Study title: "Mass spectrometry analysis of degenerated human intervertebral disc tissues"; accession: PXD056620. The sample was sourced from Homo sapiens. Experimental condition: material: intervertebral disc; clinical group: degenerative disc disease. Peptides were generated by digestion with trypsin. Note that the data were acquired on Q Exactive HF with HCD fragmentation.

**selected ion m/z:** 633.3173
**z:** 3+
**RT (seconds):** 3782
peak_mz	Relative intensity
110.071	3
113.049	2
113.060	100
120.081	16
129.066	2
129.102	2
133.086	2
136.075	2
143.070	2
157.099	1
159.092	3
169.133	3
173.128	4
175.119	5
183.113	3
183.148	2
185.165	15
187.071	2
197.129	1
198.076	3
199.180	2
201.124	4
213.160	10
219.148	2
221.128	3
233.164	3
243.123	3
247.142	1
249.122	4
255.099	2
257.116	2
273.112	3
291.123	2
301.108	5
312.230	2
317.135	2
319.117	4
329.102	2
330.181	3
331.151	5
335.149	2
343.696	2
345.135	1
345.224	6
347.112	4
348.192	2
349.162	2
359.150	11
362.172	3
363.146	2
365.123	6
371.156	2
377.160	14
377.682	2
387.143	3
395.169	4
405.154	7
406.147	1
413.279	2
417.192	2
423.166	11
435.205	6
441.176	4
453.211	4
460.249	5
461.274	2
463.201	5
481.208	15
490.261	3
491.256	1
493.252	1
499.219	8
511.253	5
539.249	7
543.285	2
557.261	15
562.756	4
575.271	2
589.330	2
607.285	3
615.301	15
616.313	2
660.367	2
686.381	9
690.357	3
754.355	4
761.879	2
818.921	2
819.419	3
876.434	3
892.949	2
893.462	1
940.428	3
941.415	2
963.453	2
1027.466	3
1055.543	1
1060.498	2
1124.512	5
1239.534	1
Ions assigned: 175.119 (y1 +R), 345.224 (y3 +AV), 460.249 (y4 +D), 607.285 (y5 +M(+15.99)), 754.355 (y6 +F), 377.682 (y6^2+), 940.428 (y8 +GE), 1027.466 (y9 +S), 1124.512 (y10 +P), 562.756 (y10^2+), 1239.534 (y11 +D), 213.160 (b2 +LV), 312.230 (b3 +V), 413.279 (b4 +T), 690.357 (y6-CH4SO), 963.453 (y9-CH4SO), 185.165 (a2), 120.081 (F immonium)
Proposed peptide: LVVTFVDPSGEFM(+15.99)DAVR [confident, 99%]
Mods: oxidation on M13; Chemical formula: C85H132N20O27S; Mass error: +0.5 ppm; Explained intensity: 19%; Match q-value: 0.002; From protein: Cartilage intermediate layer protein 2 (CILP2, Q8IUL8); Taxon: Homo sapiens; Observed mass: 1896.930 Da